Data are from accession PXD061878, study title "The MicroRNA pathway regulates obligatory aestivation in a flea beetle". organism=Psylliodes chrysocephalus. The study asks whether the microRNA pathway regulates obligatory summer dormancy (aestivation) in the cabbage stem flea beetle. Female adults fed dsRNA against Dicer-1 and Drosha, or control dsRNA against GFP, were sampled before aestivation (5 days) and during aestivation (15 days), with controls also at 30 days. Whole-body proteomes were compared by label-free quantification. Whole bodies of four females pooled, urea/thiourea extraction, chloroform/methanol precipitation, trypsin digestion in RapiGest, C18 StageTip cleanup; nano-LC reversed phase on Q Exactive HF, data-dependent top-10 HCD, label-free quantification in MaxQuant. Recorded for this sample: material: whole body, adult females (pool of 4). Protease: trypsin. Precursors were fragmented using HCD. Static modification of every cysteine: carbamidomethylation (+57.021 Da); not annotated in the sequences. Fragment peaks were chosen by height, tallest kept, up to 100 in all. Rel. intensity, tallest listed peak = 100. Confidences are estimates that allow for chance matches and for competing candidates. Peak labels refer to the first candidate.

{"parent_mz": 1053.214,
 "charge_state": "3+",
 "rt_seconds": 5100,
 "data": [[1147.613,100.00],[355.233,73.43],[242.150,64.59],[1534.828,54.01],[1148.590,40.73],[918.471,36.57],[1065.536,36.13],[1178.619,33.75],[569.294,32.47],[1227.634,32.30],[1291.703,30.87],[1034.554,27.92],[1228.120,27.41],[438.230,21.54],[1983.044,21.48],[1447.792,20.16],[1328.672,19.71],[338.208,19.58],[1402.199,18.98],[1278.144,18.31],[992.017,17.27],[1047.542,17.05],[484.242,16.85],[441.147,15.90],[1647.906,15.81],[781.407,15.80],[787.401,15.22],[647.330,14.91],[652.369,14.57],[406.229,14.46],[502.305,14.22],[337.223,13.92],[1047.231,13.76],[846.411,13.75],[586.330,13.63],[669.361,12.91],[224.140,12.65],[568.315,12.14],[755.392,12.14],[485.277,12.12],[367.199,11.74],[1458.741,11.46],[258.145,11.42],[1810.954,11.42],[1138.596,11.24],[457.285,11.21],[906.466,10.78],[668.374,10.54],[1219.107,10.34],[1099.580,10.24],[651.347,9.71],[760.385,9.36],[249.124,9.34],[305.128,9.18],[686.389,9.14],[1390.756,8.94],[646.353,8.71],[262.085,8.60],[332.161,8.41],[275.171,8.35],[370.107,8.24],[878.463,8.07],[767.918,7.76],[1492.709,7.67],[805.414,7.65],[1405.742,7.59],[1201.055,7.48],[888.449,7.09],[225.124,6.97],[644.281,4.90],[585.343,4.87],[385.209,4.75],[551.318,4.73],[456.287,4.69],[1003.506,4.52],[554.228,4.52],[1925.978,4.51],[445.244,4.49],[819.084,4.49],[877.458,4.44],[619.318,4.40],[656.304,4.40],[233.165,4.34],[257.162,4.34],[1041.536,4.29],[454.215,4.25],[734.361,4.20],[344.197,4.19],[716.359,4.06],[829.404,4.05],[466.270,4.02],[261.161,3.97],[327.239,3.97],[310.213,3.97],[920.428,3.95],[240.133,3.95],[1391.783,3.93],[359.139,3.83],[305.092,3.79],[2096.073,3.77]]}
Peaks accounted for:
275.171 → y2
438.230 → y3
551.318 → y4
652.369 → y5
781.407 → y6
918.471 → y7
1065.536 → y8
1178.619 → y9
1291.703 → y10
646.353 → y10 2+
1390.756 → y11
1447.792 → y12
1534.828 → y13
767.918 → y13 2+
1647.906 → y14
1810.954 → y15
1925.978 → y16
1983.044 → y17
992.017 → y17 2+
2096.073 → y18
1147.613 → y20 2+
1227.634 → y21 2+
1278.144 → y22 2+
1328.672 → y23 2+
1402.199 → y24 2+
1458.741 → y25 2+
242.150 → b2
355.233 → b3
502.305 → b4
257.162 → y2-H2O
258.145 → y2-NH3
1138.596 → y20-H2O 2+
1219.107 → y21-NH3 2+
224.140 → b2-H2O
225.124 → b2-NH3
337.223 → b3-H2O
338.208 → b3-NH3
485.277 → b4-NH3
585.343 → b5-H2O
586.330 → b5-NH3
686.389 → b6-H2O
846.411 → b7-H2O
1492.709 → b13-H2O
327.239 → a3
1047.542 → precursor-NH3 3+
233.165 → int(LF-CO)
249.124 → int(FT)
261.161 → int(LF)
262.085 → int(TC)
359.139 → int(TCP)
484.242 → int(PTLGD)
ID: QLLFTTCPTLGDYISGVILFHETLYQK (0.99)
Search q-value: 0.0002 | Observed mass: 3156.620 Da | Order not shown by the fragments: Q1-L2, P8-T9, Q26-K27